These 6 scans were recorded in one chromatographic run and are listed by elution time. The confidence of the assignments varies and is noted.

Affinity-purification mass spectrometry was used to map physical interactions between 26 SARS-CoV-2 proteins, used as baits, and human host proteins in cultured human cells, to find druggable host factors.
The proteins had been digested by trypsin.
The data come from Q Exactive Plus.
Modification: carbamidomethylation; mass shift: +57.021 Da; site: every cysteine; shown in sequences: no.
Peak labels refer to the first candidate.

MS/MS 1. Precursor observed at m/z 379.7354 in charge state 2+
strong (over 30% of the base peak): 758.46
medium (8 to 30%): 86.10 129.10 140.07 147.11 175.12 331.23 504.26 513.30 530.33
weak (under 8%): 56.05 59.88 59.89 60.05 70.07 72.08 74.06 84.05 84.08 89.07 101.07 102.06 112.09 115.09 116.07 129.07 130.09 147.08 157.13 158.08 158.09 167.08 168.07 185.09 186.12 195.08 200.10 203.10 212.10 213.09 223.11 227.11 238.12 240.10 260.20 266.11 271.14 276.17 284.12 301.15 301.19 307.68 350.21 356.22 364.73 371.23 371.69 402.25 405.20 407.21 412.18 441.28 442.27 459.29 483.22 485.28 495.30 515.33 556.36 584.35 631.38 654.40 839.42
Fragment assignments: 175.12 y1; 402.25 y4; 515.33 y5; 485.28 b5; 584.35 b6; 158.09 y1-NH3; 227.11 b2-NH3; 556.36 a6; 758.46 p; 60.05 immonium S; 72.08 immonium V; 86.10 immonium L/I; 112.09 immonium R-NH3
Best hit: RSLAGVR - tentative, 50%; alternatively another sequence or form - tentative, 50%

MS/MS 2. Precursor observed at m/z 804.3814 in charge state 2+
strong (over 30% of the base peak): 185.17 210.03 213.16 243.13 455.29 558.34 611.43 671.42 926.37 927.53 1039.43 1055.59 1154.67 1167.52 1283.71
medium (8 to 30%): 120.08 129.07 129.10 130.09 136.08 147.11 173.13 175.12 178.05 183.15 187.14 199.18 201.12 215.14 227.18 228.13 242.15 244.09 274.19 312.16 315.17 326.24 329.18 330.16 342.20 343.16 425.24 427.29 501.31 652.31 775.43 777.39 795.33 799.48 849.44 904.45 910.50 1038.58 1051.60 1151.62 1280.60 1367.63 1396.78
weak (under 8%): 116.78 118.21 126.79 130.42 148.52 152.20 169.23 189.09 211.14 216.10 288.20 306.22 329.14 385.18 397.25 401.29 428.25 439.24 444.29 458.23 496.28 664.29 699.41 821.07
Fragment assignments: none
Best hit: no peptide assigned

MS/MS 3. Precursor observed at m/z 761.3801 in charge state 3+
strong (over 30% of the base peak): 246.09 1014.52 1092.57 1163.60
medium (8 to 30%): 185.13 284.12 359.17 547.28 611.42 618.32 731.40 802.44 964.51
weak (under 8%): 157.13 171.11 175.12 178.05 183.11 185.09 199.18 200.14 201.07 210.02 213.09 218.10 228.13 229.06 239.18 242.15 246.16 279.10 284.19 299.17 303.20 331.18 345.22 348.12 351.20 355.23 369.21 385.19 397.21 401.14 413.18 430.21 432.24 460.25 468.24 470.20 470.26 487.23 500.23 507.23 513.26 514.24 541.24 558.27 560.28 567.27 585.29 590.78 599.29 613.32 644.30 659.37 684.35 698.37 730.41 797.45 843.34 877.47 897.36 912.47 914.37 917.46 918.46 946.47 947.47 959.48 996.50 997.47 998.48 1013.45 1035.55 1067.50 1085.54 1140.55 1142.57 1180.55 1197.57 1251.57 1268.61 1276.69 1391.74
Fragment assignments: 175.12 y1; 246.16 y2; 345.22 y3; 460.25 y4; 547.28 y5; 618.32 y6; 731.40 y7; 802.44 y8; 917.46 y9; 1014.52 y10; 1142.57 y12; 185.13 b2; 284.19 b3; 355.23 b4; 470.26 b5; 585.29 b6; 684.35 b7; 912.47 b9; 1140.55 b11; 1197.57 b12; 1268.61 b13; 996.50 y10-H2O; 567.27 b6-H2O; 1180.55 b12-NH3; 1251.57 b13-NH3; 157.13 a2; 171.11 AV internal; 185.09 PD-CO internal; 213.09 PD internal; 242.15 AVA internal; 284.12 APD internal; 397.21 PDAI internal; 401.14 DNNG internal; 468.24 PDAIA internal
Best hit: LAVADDVIDNNGAPDAIASDVAR - firm, 99%
Looks chimeric with: MNIAGASFANIEGVK, charge 2, m/z 761.39; its peaks: 246.09 b2; 303.20 y3; 359.17 b3; 430.21 b4; 432.24 y4; 487.23 b5; 558.27 b6; 659.37 y6; 730.41 y7; 877.47 y8; 964.51 y9; 1035.55 y10; 1092.57 y11; 1163.60 y12; 1276.69 y13

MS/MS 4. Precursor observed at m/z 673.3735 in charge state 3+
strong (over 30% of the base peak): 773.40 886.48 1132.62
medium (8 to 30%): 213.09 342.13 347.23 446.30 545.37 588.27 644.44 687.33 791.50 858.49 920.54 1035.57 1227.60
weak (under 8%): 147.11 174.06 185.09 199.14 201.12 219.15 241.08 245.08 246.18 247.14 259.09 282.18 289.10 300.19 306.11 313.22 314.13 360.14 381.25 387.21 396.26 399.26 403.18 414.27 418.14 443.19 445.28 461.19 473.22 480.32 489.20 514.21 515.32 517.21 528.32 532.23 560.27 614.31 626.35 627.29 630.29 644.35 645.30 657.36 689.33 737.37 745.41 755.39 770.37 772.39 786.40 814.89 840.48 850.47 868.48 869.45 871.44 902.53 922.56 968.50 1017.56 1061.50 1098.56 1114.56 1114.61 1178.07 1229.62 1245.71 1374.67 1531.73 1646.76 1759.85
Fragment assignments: none
Best hit: no reliable match

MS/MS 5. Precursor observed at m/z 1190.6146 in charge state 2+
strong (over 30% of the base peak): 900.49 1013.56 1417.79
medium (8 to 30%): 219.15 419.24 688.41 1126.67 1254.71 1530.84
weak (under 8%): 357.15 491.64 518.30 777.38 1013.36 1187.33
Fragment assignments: 419.24 y3; 518.30 y4; 688.41 y6; 900.49 y8; 1013.56 y9; 1126.67 y10; 1254.71 y11; 1417.79 y12; 1530.84 y13
Best hit: LTMSTDNSIYQLLPDAVVFPR - good, 90%

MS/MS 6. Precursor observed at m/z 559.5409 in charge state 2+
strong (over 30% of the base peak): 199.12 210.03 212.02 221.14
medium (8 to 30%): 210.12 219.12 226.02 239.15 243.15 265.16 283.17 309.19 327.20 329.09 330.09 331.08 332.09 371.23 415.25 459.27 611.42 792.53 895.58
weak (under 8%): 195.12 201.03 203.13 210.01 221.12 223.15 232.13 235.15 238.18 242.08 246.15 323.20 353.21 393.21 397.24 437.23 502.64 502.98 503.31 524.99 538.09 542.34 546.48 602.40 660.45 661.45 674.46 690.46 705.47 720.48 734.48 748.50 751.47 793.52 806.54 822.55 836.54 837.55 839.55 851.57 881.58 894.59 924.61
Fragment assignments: none
Best hit: unassigned